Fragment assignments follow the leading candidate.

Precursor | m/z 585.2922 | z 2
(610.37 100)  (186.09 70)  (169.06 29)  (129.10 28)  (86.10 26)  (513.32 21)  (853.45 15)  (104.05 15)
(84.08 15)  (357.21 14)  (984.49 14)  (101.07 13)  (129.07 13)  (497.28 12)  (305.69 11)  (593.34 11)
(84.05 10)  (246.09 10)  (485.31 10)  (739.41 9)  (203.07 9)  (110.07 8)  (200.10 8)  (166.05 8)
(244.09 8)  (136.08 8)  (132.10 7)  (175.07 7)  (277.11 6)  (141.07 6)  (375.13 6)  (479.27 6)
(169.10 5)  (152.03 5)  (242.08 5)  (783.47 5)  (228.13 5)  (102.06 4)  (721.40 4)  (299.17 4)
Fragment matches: 132.10 [y1 +L] | 513.32 [y5] | 610.37 [y6 +P] | 305.69 [y6^2] | 739.41 [y7 +E] | 853.45 [y8 +N] | 984.49 [y9 +M] | 186.09 [b2 +GQ] | 593.34 [y6-NH3] | 721.40 [y7-H2O] | 169.06 [b2-NH3] | 129.07 [internal GA] | 244.09 [internal NE] | 246.09 [internal MN] | 375.13 [internal MNE] | 479.27 [internal PPGAR] | 84.05 [E-H2O immonium] | 86.10 [L/I immonium] | 101.07 [Q immonium] | 102.06 [E immonium] | 104.05 [M immonium]
Proposed peptide: GQMNEPPGARL [near certain]
Modified residues: none
Elemental formula: C48H80N16O16S
Monoisotopic mass: 1168.5659 Da
Protein match: ATP synthase subunit beta (atpD, A0A0K2G7Z8)
Measured neutral mass: 1168.570 Da
Residues the ladder does not order: G1-Q2, P7-R10

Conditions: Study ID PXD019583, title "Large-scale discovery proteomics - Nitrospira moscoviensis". Sample from Nitrospira moscoviensis. Conditions of this sample: strain: M-1; genome: NZ_CP011801.1; material: cells; medium: NOB mineral salts medium with nitrite; setting: membrane bioreactor, steady state; extract: membrane protein fraction (DDM solubilised). Proteolytic enzyme: chymotrypsin. Recorded on Q Exactive.